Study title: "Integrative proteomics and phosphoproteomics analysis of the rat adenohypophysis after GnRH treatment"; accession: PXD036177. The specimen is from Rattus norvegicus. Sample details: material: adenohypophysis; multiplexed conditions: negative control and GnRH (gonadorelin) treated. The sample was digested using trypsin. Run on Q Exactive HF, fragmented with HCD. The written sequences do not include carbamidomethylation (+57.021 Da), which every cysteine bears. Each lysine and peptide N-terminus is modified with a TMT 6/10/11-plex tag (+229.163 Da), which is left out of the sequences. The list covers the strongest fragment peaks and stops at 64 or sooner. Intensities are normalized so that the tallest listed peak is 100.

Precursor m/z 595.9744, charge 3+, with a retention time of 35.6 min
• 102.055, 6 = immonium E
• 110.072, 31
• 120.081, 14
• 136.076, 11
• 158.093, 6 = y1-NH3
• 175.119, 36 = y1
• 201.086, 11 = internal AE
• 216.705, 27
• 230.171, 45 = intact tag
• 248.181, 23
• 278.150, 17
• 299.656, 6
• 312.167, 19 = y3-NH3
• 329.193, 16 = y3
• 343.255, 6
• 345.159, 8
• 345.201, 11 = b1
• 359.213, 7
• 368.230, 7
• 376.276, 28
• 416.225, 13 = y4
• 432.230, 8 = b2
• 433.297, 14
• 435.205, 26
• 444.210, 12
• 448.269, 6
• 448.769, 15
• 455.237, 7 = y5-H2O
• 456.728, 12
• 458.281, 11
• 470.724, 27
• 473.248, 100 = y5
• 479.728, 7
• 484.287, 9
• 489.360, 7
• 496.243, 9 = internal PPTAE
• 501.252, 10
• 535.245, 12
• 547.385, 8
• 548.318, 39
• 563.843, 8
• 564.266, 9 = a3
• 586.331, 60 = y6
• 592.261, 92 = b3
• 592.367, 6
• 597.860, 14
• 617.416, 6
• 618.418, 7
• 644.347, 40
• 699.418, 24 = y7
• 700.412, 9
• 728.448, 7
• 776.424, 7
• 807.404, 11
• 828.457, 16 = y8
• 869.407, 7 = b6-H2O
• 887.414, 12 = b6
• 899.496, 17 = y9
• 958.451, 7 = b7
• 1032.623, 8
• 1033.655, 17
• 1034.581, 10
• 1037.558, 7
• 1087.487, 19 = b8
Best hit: N[Deamidated]SCPPTAELLGSPGR [firm, 99%]
Modified residues: deamidation on N1 | Bonds covered: 11 of 14 | Measured neutral mass: 1784.901 Da | Order taken from the database: P4-T6, P13-G14